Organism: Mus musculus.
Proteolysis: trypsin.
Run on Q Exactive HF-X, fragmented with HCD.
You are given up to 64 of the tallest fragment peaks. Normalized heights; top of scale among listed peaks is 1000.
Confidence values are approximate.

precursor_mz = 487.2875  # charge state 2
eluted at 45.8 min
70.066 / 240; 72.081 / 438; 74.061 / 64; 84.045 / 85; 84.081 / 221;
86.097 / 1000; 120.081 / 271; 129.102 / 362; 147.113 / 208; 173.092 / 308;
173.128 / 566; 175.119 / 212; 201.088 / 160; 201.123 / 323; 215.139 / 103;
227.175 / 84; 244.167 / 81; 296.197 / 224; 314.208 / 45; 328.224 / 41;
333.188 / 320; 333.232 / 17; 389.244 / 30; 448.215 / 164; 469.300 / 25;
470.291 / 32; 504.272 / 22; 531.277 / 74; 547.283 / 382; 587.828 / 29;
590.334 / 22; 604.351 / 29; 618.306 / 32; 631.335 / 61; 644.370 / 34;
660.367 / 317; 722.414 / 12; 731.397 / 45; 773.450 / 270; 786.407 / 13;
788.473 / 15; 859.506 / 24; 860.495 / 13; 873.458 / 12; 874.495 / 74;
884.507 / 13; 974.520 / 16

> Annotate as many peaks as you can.
ion	m/z
Imm-V	72.081
Imm-T	74.061
Imm-L/I	86.097
a2	173.128
y1	175.119
b2	201.123
internal TL	215.139
internal LL	227.175
b3-H2O	296.197
b3	314.208
internal TLL	328.224
y3	333.188
y4	448.215
y5	547.283
y6	660.367
y7	773.450
y8	874.495

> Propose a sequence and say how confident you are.
VTLLVDGTR - 0.99